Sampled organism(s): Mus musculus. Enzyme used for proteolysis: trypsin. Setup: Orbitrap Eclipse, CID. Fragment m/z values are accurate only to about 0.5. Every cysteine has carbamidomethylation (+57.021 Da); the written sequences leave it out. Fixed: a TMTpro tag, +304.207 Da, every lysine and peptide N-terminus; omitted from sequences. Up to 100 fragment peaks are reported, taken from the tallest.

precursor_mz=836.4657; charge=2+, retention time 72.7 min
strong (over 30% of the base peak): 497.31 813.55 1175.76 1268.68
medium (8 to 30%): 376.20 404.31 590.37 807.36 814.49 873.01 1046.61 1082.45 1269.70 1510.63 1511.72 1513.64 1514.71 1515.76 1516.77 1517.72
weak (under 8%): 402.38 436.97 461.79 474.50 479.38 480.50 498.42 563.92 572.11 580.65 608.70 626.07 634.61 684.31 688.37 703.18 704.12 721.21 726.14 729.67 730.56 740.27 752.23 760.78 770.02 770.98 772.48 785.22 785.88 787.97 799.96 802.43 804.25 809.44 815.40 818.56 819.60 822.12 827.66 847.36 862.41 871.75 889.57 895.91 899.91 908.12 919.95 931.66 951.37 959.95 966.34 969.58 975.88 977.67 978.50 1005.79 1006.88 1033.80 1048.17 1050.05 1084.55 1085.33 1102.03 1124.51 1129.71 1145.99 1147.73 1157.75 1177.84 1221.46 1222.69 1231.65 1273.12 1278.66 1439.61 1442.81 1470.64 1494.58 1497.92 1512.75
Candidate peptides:
  VSVIS(+27.99)VEEPPQR - 0.75
  another sequence or form - 0.25
Neutral mass: 1670.917 Da
Peaks accounted for: 497.31 y4+ | 1175.76 b8+ | 1268.68 y11+ | 1046.61 b7+ | 404.31 b1+ | 590.37 b3+ | 1082.45 y9+ | 376.20 a1+ | 1269.70 y11+ 13C | 818.56 b5+ | 498.42 y4+ 13C | 969.58 y8+ | 819.60 b5+ 13C | 479.38 y4-H2O+ | 1157.75 b8-H2O+ | 1497.92 b11+ | 889.57 a6+